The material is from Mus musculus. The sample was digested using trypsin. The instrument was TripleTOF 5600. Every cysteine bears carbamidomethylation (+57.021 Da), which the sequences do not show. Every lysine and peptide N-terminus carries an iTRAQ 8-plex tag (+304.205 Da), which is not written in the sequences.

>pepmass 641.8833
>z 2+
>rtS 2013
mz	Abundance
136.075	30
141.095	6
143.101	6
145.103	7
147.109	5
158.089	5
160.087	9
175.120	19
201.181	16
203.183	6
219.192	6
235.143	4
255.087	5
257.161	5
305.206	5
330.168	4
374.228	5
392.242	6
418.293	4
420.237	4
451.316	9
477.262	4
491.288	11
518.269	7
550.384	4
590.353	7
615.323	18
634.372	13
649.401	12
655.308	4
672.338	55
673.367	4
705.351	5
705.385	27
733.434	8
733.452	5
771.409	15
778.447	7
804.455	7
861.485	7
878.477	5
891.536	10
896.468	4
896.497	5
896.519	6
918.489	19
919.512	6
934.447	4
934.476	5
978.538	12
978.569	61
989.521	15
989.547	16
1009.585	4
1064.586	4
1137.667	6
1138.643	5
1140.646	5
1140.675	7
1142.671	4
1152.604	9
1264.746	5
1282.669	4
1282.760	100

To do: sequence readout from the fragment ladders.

A neutral mass of 1281.752 Da follows from the precursor at m/z 641.8833 with charge 2+.

y-ion series, C-terminus onward, starting at 19.018 (water plus a proton):
y1 175.120: +156.102 = R
y 649.401: +474.281 = an open gap
y 778.447: +129.046 = E
y 891.536: +113.089 = L/I
Last y ion to MH+: 391.22 = S with the terminal +304.21

From a start of one proton (1.007), the b ions read from the N-terminal end:
b1 392.242: +391.235 = S with the terminal +304.21
b3 634.372: +242.130 = a gap consistent with E + L/I
b4 733.434: +99.062 = V
b5 896.497: +163.063 = Y
b6 1009.585: +113.088 = L/I
Spacing between the final b ion and MH+ minus water: 255.16 = a gap consistent with R + V

Between the cleavages of b 1009.585 and y 175.120, by the precursor mass: 99.06 = V

Result: SLEVYLVR, 1281.760 Da (calculated). Caveat: nothing in these steps tells L from I.

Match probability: 0.99
Assigned peaks: 175.120 is y1 | 649.401 is y5 | 778.447 is y6 | 891.536 is y7 | 392.242 is b1 | 634.372 is b3 | 733.434 is b4 | 896.497 is b5 | 1009.585 is b6 | 257.161 is y2-NH3 | 878.477 is b5-H2O | 1282.760 is parent | 136.075 is Imm-Y